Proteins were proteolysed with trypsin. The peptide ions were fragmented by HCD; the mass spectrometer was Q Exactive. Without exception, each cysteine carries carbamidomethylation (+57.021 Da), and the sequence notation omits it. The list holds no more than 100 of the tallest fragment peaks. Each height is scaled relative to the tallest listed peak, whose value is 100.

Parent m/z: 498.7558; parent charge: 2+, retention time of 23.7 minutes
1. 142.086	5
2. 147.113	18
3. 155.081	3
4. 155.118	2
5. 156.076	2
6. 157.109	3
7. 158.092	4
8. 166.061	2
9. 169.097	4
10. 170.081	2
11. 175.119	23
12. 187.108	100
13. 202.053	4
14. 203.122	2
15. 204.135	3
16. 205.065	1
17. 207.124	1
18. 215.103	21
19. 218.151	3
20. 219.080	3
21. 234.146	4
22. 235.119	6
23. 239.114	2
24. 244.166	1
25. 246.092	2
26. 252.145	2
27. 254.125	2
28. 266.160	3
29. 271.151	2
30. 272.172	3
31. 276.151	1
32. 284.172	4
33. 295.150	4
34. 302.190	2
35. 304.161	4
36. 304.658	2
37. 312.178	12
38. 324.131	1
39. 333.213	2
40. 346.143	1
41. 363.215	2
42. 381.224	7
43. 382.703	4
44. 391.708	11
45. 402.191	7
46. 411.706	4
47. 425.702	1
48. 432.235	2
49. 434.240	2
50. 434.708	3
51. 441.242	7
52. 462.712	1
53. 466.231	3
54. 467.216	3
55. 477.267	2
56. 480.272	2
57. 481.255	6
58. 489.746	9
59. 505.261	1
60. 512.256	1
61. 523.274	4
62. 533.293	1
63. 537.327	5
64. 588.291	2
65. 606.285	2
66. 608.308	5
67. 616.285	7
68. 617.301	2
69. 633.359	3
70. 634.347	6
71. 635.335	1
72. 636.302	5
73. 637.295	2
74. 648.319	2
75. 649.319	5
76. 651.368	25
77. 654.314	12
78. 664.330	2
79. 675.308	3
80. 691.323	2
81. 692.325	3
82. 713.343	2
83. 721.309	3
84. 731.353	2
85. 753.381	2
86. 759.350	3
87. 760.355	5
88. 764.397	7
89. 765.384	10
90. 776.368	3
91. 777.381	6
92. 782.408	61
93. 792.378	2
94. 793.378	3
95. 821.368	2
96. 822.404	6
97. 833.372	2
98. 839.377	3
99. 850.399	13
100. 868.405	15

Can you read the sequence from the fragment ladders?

The precursor appears at m/z 498.7558 with charge 2+; its neutral mass is 995.497 Da.

y-ion series, C-terminus onward, starting at 19.018 (water plus a proton):
y1 147.113: +128.095 = K
y2 284.172: +137.059 = H
y3 381.224: +97.052 = P
y4 537.327: +156.103 = R
y5 651.368: +114.041 = N
y6 782.408: +131.040 = M
From the end of the y ladder to the whole peptide (MH+): 214.10 = perhaps D + V (order unknown)

b series, N-terminal end first, starting from the mass of a proton (1.007):
b2 215.103: +214.096 = perhaps D + V (order unknown)
b3 346.143: +131.040 = M
b5 616.285: +270.142 = perhaps N + R (order unknown)
b6 713.343: +97.058 = P
b7 850.399: +137.056 = H
Delta (MH+ - H2O - last b): 128.09 = K

Sequence with mass gaps: [gap 214.096]MNRPHK.

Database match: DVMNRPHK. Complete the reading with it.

The gap of 214.096 is DV, calculated 214.095.
Total: 995.497 Da calculated, 995.497 Da from the precursor.

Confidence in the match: very high, 99%
Annotated peaks:
  187.108 a(2)
  782.408 y(6)
  651.368 y(5)
  215.103 b(2)
  147.113 y(1)
  850.399 b(7)
  391.708 y(6) 2+
  765.384 y(6)-NH3
  489.746 prec-H2O 2+
  441.242 y(7) 2+
  402.191 int(MNR)
  616.285 b(5)
  381.224 y(3)
  822.404 a(7)
  634.347 y(5)-NH3
  235.119 int(PH)
  537.327 y(4)
  284.172 y(2)
  266.160 y(2)-H2O
  363.215 y(3)-H2O
  271.151 int(NR)
  713.343 b(6)
  588.291 a(5)
  246.092 int(MN)
  833.372 b(7)-NH3
  346.143 b(3)
  425.702 b(7) 2+
  207.124 int(PH-CO)
  505.261 int(NRPH)